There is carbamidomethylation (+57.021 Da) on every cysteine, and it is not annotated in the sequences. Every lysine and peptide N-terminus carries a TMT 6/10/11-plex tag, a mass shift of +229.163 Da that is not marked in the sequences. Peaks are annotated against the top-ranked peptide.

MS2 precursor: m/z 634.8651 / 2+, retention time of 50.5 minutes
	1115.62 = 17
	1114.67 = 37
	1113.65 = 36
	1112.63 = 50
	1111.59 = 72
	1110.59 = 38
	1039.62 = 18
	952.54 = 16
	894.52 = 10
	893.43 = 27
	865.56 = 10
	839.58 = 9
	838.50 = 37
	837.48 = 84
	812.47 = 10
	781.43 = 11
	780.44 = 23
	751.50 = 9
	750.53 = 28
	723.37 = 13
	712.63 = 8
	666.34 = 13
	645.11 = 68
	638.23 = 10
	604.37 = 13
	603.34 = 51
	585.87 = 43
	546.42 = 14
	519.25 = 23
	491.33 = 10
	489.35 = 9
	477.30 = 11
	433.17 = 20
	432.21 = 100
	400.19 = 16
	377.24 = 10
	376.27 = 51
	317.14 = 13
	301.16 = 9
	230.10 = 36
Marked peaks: {"376.27": "y1 +K", "489.35": "y2 +I", "546.42": "y3 +G", "603.34": "y4 +G", "750.53": "y5 +F", "837.48": "y6 +S", "952.54": "y7 +D", "317.14": "b1 +S", "432.21": "b2 +D", "519.25": "b3 +S", "666.34": "b4 +F", "723.37": "b5 +G", "780.44": "b6 +G", "893.43": "b7 +I", "491.33": "a3", "377.24": "y1 iso1", "433.17": "b2 iso1", "604.37": "y4 iso1", "751.50": "y5 iso1", "781.43": "b6 iso1", "838.50": "y6 iso1", "894.52": "b7 iso1"}
Best match: SDSFGGIK (very high, 99%)
Precursor mass error: -1.7 ppm
Intensity explained: 54%
Cleavages seen: 7 of 7
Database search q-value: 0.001
Protein: Ubiquitin-like domain-containing protein (PECAL_1P18620, A0A8J2WR45)
Protein positions: 390-397
Observed mass: 1267.716 Da
Order taken from the database: none

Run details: Species: Pelagomonas calceolata. Protein digestion was performed with trypsin. Precursors were fragmented using CID; instrument: LTQ Orbitrap Velos. The fragment scans are low resolution (about ±0.5 m/z).